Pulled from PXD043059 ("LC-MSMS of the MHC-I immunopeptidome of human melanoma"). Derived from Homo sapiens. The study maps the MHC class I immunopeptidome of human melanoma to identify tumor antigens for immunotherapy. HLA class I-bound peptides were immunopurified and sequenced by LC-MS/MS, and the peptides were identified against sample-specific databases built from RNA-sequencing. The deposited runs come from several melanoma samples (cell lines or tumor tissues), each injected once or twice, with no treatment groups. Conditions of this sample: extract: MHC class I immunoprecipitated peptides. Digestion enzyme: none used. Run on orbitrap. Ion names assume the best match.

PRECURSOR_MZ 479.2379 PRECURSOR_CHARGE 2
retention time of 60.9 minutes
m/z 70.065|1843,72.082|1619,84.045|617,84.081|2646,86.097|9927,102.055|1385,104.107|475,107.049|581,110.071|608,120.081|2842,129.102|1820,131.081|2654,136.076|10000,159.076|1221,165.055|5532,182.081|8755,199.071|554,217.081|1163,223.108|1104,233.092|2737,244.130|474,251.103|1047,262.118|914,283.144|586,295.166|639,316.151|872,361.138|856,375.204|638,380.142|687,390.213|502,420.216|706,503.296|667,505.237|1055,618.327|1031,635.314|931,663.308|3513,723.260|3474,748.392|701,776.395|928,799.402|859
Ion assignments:
  182.081 y1
  295.166 y2
  799.402 y7
  159.076 b2
  663.308 b7
  776.395 b8
  131.081 a2
  635.314 a7
  244.130 int DK
  262.118 int GGF
  375.204 int GGFL
  390.213 int KGGF
  84.081 Imm-K-NH3
  86.097 Imm-L/I
  120.081 Imm-F
  136.076 Imm-Y
Proposed sequence: SADKGGFLY
Conf.: 0.90
Modified residues: none; Elemental formula: C44H64N10O14; Calculated mass: 956.4603 Da; Intensity explained: 60%; Species: Homo sapiens